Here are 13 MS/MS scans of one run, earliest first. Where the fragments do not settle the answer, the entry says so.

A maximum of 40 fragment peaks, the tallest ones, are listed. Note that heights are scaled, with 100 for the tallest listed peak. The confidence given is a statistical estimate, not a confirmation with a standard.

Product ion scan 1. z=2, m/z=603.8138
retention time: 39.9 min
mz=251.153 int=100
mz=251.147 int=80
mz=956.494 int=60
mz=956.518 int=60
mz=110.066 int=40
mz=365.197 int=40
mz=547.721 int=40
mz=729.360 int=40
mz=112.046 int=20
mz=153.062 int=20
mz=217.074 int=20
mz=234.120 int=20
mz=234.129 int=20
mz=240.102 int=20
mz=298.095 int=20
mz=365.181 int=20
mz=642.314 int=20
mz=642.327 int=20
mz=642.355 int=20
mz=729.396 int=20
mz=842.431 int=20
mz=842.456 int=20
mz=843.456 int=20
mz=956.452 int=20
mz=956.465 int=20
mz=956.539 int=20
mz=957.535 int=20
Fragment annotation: 642.33 y6, 729.36 y7, 365.18 y7²⁺, 956.49 y9, 251.15 b2, 365.20 b3
Match: LHNLSPEPGSR (prob. 0.90)
Precursor error: -1.9 ppm
Explained intensity: 33%
From protein: Large ribosomal subunit protein uL15/eL18 domain-containing protein (CHLRE_14g612450v5, A0A2K3CXF2)

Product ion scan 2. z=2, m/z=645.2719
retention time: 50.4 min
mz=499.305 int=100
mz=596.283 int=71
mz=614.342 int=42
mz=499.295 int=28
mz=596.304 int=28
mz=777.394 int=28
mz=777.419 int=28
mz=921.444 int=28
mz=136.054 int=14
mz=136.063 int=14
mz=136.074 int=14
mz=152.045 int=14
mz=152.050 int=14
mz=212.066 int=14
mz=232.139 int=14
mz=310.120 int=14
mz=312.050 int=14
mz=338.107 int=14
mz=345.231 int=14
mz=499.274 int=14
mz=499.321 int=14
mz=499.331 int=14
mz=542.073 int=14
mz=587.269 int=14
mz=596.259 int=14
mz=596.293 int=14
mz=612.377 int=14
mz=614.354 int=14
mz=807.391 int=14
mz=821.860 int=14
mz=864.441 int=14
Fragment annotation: 232.14 y2, 345.23 y3, 499.30 y5, 777.39 y7, 921.44 y9, 596.30 y6-H2O, 596.28 precursor-H3PO4²⁺, 136.07 imm Y
Match: S[Phospho]SGGGSYDGPLGR (prob. 0.45); SS[Phospho]GGGSYDGPLGR (prob. 0.40)
Localization is not certain.
From protein: Uncharacterized protein (CHLRE_12g522000v5, A0A2K3D457)

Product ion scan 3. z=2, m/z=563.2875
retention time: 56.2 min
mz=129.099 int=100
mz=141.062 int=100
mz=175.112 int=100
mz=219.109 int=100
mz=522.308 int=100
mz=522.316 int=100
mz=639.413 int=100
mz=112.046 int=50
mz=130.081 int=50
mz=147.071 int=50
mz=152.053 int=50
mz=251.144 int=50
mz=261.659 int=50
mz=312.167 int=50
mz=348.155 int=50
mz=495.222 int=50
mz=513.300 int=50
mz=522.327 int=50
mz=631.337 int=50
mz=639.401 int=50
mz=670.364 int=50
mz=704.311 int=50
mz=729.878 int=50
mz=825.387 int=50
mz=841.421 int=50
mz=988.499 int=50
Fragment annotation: 495.22 y4, 219.11 b2, 348.16 b3, 631.34 b6
Match: AFEIAVSNM[Oxidation]K (prob. 0.90)
Precursor error: +6.1 ppm
Explained intensity: 15%
From protein: peptidylprolyl isomerase (CHLRE_02g095122v5, A0A2K3E1T2)

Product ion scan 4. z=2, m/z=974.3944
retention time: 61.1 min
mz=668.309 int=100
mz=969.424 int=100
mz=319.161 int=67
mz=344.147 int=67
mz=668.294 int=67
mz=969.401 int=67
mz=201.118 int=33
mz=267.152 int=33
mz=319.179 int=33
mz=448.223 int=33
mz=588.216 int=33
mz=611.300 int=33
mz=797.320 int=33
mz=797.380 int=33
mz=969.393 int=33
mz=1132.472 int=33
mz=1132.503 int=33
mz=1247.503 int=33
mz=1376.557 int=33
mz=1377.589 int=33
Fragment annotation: 319.18 y3, 448.22 y4, 668.31 y6, 969.40 y9, 1132.47 y10, 1247.50 y11, 1376.56 y12
Match: [Acetyl]-ADLDDEDYGDEGYEGSR (prob. 0.90)
Precursor error: +23.2 ppm
Explained intensity: 36%
From protein: CCDC113/CCDC96 coiled-coil domain-containing protein (CHLRE_03g160050v5, A0A2K3DWC0)

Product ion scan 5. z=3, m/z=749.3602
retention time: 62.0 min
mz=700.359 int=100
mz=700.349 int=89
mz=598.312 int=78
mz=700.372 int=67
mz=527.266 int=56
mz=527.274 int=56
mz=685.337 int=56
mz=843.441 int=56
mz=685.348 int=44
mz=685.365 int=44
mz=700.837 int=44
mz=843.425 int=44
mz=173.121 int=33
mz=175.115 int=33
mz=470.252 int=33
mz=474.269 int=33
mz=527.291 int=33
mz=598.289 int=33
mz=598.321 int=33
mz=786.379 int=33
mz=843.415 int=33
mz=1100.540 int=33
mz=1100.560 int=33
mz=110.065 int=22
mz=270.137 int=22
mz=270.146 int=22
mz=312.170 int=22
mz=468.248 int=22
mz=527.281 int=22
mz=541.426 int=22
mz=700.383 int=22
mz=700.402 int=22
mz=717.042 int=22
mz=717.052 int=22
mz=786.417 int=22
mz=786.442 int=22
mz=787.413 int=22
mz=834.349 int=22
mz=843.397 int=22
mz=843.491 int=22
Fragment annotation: 470.25 y4, 527.27 y5, 598.31 y6, 685.34 y7, 786.38 y8, 843.42 y9, 598.29 y13-H2O²⁺, 270.15 b3-H3PO4
Match: S[Phospho]LSASLAHDAIGEAGTSAGASHR (prob. 0.55); SLS[Phospho]ASLAHDAIGEAGTSAGASHR (prob. 0.20); SLSAS[Phospho]LAHDAIGEAGTSAGASHR (prob. 0.10)
Localization is not certain.
From protein: Pentacotripeptide-repeat region of PRORP domain-containing protein (CHLRE_10g437150v5, A0A2K3DA99)

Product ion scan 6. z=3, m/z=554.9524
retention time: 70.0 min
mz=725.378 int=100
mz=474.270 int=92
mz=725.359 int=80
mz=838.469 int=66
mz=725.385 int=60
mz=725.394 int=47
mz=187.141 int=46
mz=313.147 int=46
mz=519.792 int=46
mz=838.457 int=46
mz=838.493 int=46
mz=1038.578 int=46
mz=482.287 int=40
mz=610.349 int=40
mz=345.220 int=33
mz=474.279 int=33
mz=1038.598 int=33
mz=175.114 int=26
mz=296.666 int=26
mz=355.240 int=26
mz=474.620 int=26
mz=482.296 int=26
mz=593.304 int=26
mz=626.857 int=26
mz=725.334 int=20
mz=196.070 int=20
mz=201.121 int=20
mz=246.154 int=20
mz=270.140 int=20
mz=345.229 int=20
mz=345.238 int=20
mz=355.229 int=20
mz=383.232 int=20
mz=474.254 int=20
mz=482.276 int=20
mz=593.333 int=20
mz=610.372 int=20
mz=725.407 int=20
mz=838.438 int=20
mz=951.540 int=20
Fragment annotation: 246.15 y2, 345.22 y3, 482.29 y4, 610.35 y5, 725.38 y6, 838.46 y7, 951.54 y8, 1038.58 y9, 519.79 y9²⁺, 626.86 y11²⁺, 313.15 b4-H3PO4
Match: GSS[Phospho]VTLSIIDQHVAR (prob. 0.50); GS[Phospho]SVTLSIIDQHVAR (prob. 0.45)
Localization is not certain.
From protein: Flagellar associated protein (CHLRE_11g467531v5, A0A2K3D764)

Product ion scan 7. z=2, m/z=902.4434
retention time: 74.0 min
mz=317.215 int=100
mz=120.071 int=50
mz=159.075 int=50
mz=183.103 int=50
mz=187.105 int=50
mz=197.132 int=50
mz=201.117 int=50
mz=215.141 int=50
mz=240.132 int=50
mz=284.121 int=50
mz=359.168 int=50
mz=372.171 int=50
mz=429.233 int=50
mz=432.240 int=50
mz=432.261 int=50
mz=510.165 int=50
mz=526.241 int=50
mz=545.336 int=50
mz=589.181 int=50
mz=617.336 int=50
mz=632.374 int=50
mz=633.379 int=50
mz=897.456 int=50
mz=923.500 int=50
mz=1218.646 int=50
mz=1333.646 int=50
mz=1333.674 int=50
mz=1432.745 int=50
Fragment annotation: 317.22 y3, 432.24 y4, 545.34 y5, 372.17 b3, 187.11 y2-NH3, 429.23 y8-NH3²⁺, 215.14 a2
Match: ELEVDDNDELSLDLGK (prob. 0.90)
Precursor error: +16.7 ppm
Explained intensity: 28%
From protein: Eukaryotic translation initiation factor 2 subunit beta (CHLRE_12g531550v5, A0A2K3D4U8)

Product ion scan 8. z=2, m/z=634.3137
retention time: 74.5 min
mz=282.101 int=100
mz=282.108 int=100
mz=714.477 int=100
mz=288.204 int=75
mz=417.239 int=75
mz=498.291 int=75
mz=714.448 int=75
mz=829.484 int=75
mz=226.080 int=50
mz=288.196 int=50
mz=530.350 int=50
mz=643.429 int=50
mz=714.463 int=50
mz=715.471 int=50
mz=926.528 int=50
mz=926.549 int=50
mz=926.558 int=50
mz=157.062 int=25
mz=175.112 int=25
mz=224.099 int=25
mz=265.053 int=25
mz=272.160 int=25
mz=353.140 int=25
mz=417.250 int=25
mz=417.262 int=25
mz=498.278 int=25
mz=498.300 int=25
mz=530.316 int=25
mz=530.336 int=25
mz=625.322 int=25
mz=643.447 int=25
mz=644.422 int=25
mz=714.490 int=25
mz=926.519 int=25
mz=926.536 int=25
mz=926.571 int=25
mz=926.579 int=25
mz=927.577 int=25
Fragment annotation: 288.20 y2, 417.25 y3, 530.34 y4, 714.45 y6, 829.48 y7, 926.53 y8, 498.28 y9-H3PO4²⁺, 157.06 b2-H2O
Match: SSS[Phospho]PDALLELR (prob. 0.50); SS[Phospho]SPDALLELR (prob. 0.30); S[Phospho]SSPDALLELR (prob. 0.15)
Localization is not certain.
From protein: Uncharacterized protein (CHLRE_06g283500v5, A0A2K3DPT2)

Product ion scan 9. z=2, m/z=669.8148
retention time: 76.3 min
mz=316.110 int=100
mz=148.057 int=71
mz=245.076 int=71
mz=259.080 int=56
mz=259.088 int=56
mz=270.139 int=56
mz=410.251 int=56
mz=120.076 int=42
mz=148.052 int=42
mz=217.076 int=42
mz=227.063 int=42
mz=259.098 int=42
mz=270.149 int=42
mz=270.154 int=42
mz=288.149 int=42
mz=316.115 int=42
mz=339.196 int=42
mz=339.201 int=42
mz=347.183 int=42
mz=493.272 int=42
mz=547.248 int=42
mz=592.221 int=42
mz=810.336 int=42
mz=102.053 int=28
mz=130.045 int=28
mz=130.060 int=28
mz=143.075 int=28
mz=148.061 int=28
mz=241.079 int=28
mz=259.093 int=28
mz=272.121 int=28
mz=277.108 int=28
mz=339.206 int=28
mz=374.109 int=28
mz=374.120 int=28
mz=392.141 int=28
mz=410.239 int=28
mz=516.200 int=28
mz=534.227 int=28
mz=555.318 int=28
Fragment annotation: 148.06 y1, 277.11 y2, 592.22 y5, 259.09 y2-H2O, 374.12 y3-H2O, 270.15 b3-H2O
Match: TSVLGAFAAEDEE (prob. 0.90)
Precursor error: +12.2 ppm
Explained intensity: 12%
From protein: protein disulfide-isomerase (CHLRE_01g033550v5, A8HQT1)

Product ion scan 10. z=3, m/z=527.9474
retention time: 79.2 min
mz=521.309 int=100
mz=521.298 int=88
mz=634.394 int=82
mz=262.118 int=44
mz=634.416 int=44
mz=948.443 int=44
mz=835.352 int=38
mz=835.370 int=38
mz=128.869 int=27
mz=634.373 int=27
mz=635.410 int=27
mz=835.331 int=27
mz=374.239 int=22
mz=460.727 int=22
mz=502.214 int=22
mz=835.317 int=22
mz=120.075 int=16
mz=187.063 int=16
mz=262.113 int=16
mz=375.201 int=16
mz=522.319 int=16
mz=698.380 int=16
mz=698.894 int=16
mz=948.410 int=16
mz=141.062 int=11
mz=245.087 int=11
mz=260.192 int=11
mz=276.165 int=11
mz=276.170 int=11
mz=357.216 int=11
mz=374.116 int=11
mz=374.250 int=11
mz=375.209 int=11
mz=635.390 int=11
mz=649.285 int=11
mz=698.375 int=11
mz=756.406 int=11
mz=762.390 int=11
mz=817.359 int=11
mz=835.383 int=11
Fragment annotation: 260.19 y2, 374.24 y3, 521.31 y4, 634.39 y5, 698.38 y11²⁺, 835.35 b7, 948.44 b8, 357.22 y3-NH3, 375.20 LFN internal, 502.21 KEED internal
Match: ADFKEEDLLFNLK (prob. 0.99)
Precursor error: +7.4 ppm
Explained intensity: 37%
From protein: Ribosomal protein (CHLRE_02g088900v5, A8I8Z4)

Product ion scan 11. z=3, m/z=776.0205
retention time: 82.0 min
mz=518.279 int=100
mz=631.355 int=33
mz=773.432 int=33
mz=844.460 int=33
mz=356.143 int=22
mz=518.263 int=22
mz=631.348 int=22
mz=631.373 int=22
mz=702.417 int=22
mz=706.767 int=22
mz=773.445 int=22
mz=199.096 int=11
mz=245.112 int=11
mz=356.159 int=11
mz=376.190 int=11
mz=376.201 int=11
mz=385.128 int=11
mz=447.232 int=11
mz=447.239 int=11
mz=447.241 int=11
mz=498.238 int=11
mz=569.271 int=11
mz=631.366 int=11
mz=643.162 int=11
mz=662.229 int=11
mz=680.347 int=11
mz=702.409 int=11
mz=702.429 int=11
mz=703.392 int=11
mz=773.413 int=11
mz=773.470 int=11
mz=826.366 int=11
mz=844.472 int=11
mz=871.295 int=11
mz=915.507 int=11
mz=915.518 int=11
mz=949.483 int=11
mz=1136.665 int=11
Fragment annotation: 376.19 y3, 447.23 y4, 518.26 y5, 631.36 y6, 773.43 y8, 844.46 y9, 915.51 y10, 871.30 b8
Match: AASS[Phospho]MDLDNPEEAAAAALAANSR (prob. 0.45); AAS[Phospho]SMDLDNPEEAAAAALAANSR (prob. 0.45)
Localization is not certain.
From protein: Uncharacterized protein (CHLRE_12g530850v5, A0A2K3D4T2)

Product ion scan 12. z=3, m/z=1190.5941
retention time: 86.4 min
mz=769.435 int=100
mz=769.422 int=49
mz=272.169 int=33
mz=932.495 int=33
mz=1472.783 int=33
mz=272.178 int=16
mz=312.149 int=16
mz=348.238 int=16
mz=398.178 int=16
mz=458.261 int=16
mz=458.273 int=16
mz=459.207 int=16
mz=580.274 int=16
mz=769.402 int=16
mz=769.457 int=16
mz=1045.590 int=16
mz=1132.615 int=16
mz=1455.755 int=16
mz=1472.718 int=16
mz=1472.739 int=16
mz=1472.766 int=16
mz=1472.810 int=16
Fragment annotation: 272.17 y2, 458.27 y4, 769.42 y7, 932.50 y8, 1132.62 y10, 1472.74 y13
Match: AIYLSGWQVAADANSASQTYPDQSLYPVDSVPR (prob. 0.60)

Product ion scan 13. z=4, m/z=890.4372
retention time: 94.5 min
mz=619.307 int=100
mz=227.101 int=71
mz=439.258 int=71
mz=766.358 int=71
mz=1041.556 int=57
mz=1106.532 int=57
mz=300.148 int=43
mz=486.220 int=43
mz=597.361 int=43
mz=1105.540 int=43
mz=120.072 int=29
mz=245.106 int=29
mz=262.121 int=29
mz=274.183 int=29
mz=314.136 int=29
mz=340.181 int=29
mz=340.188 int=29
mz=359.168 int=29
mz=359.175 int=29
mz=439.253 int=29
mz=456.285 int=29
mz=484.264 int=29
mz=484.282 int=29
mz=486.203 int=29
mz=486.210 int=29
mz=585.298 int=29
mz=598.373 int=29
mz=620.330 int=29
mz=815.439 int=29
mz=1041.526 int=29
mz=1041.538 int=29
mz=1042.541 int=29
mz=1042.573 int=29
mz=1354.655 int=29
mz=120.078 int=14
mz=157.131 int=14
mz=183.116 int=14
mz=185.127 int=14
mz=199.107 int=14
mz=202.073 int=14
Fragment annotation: 274.18 y2, 619.31 y5, 1105.54 y9, 185.13 b2, 484.28 b5, 597.36 b6, 1041.53 y9-CH4SO, 1354.66 y12-CH4SO, 157.13 a2, 456.29 a5
Match: ALADLLPEMQVVANDPFNSDPTDPELM[Oxidation]SEEVR (prob. 0.60)

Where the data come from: Species sampled: Chlamydomonas reinhardtii. Digestion: trypsin. Tandem mass spectra were obtained on TripleTOF 5600.